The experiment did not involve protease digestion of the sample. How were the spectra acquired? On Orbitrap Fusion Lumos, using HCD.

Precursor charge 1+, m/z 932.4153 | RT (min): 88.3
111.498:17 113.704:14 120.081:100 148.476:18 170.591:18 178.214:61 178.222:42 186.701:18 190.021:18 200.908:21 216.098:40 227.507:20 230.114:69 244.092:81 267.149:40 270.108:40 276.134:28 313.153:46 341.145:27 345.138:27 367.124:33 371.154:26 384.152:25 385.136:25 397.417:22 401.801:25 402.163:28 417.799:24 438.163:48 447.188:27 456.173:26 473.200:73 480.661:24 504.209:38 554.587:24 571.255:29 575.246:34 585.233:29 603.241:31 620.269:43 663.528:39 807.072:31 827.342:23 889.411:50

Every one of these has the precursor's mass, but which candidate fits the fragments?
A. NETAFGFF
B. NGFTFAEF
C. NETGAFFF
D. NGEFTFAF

Which one? C, NETGAFFF.

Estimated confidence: confident, 99%
Assigned peaks:
F immonium 120.08
a2+ 216.10
int. TGA 230.11
b2+ 244.09
int. GAF 276.13
y2+ 313.15
b3+ 345.14
b4-H2O+ 384.15
b4-NH3+ 385.14
b4+ 402.16
b5-NH3+ 456.17
b5+ 473.20
b6-NH3+ 603.24
b6+ 620.27